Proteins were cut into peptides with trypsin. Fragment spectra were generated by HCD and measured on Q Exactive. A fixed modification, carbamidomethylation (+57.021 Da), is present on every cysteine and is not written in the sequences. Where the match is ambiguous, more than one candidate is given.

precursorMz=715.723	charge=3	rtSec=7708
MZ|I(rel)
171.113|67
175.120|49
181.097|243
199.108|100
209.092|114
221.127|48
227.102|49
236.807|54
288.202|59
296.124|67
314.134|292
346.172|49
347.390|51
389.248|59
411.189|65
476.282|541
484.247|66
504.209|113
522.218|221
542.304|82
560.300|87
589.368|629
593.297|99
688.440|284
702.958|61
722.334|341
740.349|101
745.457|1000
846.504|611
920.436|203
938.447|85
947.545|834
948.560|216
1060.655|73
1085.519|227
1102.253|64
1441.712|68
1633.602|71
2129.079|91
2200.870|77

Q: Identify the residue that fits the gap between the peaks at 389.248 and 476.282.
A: They sit 87.034 apart, and that matches serine (S) (residue mass 87.032).

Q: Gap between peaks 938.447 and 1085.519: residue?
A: Observed 147.072, residue mass 147.068, matched to phenylalanine (F).

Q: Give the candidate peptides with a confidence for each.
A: EPPTDVTPTFLTTGVLSTLR, very strong, 99%

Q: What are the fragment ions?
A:
175.120: y1
288.202: y2
389.248: y3
476.282: y4
589.368: y5
688.440: y6
745.457: y7
846.504: y8
947.545: y9
1060.655: y10
227.102: b2
740.349: b7
938.447: b9
1085.519: b10
209.092: b2-H2O
522.218: b5-H2O
722.334: b7-H2O
920.436: b9-H2O
199.108: a2
296.124: int. PTD-H2O
314.134: int. PTD
411.189: int. PPTD

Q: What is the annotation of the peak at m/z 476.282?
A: The identity of the m/z 476.282 peak is y4: the last 4 residues (STLR), charge 1+.

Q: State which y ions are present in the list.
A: y1, y2, y3, y4, y5, y6, y7, y8, y9 and y10.

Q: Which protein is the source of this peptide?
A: GMP synthase [glutamine-hydrolyzing] (Gmps, Q3THK7), residues 570 to 589.